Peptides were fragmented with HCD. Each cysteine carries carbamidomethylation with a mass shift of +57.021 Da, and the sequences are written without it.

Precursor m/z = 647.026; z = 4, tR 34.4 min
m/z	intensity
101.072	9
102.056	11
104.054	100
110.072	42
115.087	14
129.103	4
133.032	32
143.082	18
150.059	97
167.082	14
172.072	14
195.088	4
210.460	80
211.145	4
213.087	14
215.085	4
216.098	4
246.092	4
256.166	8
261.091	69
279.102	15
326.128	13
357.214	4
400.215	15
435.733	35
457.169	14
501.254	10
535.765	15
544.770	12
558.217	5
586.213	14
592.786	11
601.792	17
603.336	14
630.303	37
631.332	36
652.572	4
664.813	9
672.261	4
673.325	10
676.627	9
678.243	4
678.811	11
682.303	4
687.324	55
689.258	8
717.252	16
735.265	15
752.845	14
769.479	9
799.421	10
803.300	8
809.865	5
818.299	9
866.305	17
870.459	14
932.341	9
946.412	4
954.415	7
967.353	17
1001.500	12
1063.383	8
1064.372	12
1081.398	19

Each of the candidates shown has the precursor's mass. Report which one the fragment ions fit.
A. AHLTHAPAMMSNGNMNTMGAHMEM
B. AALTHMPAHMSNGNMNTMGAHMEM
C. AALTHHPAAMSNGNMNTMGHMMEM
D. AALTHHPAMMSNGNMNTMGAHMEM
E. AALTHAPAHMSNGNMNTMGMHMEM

Option C, AALTHHPAAMSNGNMNTMGHMMEM. Ion types: b and y; matched: 5 for A, 6 for B, 25 for C, 8 for D and 21 for E.

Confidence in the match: very high
Interpreted peaks:
150.06: y1 +M
279.10: y2 +E
678.24: y5 +HMM
735.27: y6 +G
866.31: y7 +M
967.35: y8 +T
1081.40: y9 +N
143.08: b2 +AA
256.17: b3 +L
357.21: b4 +T
631.33: b6 +HH
799.42: b8 +PA
400.22: b8++
870.46: b9 +A
435.73: b9++
1001.50: b10 +M
501.25: b10++
544.77: b11++ +S
601.79: b12++ +N
630.30: b13++ +G
687.32: b14++ +N
752.85: b15++ +M
809.87: b16++ +N
954.42: b19++ +TMG
682.30: b20+++ +H
261.09: y2-H2O
717.25: y6-H2O
1063.38: y9-H2O
1064.37: y9-NH3
535.77: b11-H2O++
592.79: b12-H2O++
678.81: b14-NH3++
115.09: a2
603.34: a6
172.07: NG internal
195.09: GH internal
216.10: NT internal
246.09: NM internal
326.13: MGH internal
457.17: MGHM internal
102.06: immonium E
104.05: immonium M
110.07: immonium H